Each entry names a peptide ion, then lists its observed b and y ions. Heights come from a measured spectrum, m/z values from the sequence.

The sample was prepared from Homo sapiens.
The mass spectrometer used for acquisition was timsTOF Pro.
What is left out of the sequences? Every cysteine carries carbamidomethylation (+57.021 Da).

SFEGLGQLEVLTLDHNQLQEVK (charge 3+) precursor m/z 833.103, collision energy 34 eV
235.108 56 b2
421.172 100 b4
429.738 54 y7++
534.256 26 b5
832.420 19 b8
833.444 29 y14++
889.986 53 y15++
982.526 58 y17++
995.527 31 y8
1039.068 26 y18++
1067.579 33 y19++
1110.554 41 y9
1132.100 44 y20++
1223.638 17 y10
1324.686 11 y11

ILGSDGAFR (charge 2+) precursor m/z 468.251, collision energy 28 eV
322.187 9 y2
393.224 16 y3
450.246 19 y4
565.273 19 y5
652.305 31 y6
709.326 100 y7
822.410 36 y8

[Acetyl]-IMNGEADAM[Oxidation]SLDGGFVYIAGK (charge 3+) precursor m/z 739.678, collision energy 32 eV
275.171 48 y3
388.255 56 y4
551.319 34 y5
570.308 38 y11++
650.387 32 y6
658.286 57 b6
773.313 48 b7
797.456 35 y7
854.477 44 y8
911.499 100 y9
1026.526 41 y10
1139.609 28 y11
1226.642 50 y12

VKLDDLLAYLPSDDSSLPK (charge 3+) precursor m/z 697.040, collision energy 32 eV
244.166 41 y2
434.761 85 b8++
473.230 100 y9++
516.292 59 b9++
529.772 59 y10++
531.314 60 y5
611.304 51 y11++
646.341 60 y6
684.393 59 b6
761.368 53 y7
797.477 71 b7
848.400 65 y8
866.936 44 b16++
868.514 71 b8
945.452 70 y9
1031.577 75 b9
1058.536 20 y10
1144.661 59 b10

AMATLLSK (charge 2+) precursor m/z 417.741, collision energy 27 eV
234.145 65 y2
347.229 41 y3
375.170 38 b4
460.313 100 y4
561.361 28 y5
632.398 95 y6
763.438 54 y7

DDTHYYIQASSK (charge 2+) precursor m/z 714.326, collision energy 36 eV
231.061 61 b2
321.177 4 y3
392.214 41 y4
469.168 52 b4
520.273 68 y5
632.231 35 b5
633.357 28 y6
795.294 38 b6
796.420 100 y7
908.378 35 b7
959.483 50 y8
1036.437 16 b8
1096.542 46 y9
1107.474 37 b9

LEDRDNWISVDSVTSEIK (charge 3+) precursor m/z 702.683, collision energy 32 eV
465.209 58 b7++
476.271 25 y4
514.262 16 b4
565.267 40 b9++
577.319 27 y5
589.319 20 y11++
629.289 33 b5
676.388 30 y6
715.831 64 b12++
743.332 31 b6
763.420 56 y7
878.447 100 y8
929.411 76 b7
932.458 60 y16++
977.515 45 y9
996.979 14 y17++
1042.495 53 b8
1064.547 74 y10
1129.527 26 b9
1343.623 10 b11

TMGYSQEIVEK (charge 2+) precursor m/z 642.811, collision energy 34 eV
375.224 31 y3
488.308 95 y4
617.350 80 y5
668.271 75 b6
745.409 98 y6
832.441 100 y7
995.504 63 y8
1009.466 42 b9
1052.526 49 y9
1138.509 74 b10